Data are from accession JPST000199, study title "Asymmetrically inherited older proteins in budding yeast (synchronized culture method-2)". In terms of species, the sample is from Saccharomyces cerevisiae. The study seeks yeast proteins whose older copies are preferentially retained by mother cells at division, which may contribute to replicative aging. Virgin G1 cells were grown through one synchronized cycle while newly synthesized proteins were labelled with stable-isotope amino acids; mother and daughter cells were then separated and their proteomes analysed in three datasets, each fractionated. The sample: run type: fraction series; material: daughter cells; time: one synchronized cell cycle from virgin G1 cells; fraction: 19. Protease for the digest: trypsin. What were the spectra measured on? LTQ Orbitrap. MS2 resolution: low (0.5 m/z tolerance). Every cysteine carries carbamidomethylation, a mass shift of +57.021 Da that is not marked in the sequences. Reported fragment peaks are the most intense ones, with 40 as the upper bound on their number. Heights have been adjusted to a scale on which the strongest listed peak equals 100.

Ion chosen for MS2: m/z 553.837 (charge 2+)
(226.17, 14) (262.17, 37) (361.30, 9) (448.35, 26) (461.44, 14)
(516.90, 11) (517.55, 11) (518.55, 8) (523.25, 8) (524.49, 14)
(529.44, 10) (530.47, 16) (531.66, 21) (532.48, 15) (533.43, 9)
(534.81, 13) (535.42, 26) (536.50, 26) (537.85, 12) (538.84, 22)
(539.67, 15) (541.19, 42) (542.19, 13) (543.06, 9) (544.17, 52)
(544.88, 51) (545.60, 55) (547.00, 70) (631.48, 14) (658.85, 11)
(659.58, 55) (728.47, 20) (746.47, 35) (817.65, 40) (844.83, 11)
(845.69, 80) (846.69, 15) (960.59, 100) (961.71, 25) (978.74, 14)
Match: none found
Neutral mass: 1105.659 Da